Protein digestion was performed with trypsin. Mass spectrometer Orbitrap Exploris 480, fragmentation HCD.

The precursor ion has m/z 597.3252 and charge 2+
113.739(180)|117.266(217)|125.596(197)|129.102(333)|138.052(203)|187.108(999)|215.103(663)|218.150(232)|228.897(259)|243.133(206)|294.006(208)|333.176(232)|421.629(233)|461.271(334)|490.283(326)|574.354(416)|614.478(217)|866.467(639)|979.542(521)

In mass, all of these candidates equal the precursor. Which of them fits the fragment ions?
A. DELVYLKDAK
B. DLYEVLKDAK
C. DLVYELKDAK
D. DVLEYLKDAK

Answer: D
Compare the matched b and y ions: 4 for A, 4 for B, 5 for C and 8 for D.

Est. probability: 99%
Fragment ions:
y1-18: 129.102
a2: 187.108
b2: 215.103
y2: 218.150
int LE: 243.133
y3: 333.176
y4: 461.271
y8^2: 490.283
y5: 574.354
y7: 866.467
y8: 979.542